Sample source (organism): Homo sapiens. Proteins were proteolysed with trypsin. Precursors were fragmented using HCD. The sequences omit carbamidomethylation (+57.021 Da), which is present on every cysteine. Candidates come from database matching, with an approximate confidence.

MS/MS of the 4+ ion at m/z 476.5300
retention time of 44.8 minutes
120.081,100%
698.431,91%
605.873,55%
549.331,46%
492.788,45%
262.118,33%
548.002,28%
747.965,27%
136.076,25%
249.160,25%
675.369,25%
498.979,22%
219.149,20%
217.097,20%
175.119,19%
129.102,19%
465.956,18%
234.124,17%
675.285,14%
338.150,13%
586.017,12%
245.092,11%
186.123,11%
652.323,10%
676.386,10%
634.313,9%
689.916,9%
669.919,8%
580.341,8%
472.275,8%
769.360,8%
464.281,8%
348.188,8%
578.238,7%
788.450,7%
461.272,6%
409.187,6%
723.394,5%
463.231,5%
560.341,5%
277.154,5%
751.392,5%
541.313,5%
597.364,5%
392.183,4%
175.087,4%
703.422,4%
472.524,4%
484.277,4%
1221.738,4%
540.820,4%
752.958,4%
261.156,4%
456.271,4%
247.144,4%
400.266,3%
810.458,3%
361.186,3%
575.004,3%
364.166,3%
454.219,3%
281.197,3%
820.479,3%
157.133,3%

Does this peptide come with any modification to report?
Negative.

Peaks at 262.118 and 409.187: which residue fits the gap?
It works out to 147.069, which fits phenylalanine (F) (residue mass 147.068).

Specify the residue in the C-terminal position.
The residue is arginine (R).

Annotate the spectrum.
ion	m/z
y1	175.119
y8 2+	464.281
y9 2+	492.788
y10 2+	549.331
y11 2+	605.873
y12 2+	669.919
y13 2+	698.431
y13 3+	465.956
y14 2+	747.965
y14 3+	498.979
y15 3+	548.002
y16 3+	586.017
b2	262.118
b3	409.187
y9-NH3 2+	484.277
y10-NH3 2+	540.820
y11-NH3 2+	597.364
y13-NH3 2+	689.916
b2-NH3	245.092
b7-H2O	788.450
a2	234.124
p-NH3 4+	472.275
internal GK	186.123
internal FV-CO	219.149
internal FV	247.144
internal NFV	361.186
immonium F	120.081
p-NH3 4+ M+1	472.524

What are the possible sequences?
#1 FNFVGKLLGPRGNSLKR	0.99

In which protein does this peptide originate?
KH domain-containing, RNA-binding, signal transduction-associated protein 2 (KHDRBS2, Q5VWX1), residues 74 to 90 (shared; other genes: 1).

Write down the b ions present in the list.
b2 and b3.

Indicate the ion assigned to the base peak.
m/z 120.081 represents immonium F, namely the immonium ion of phenylalanine.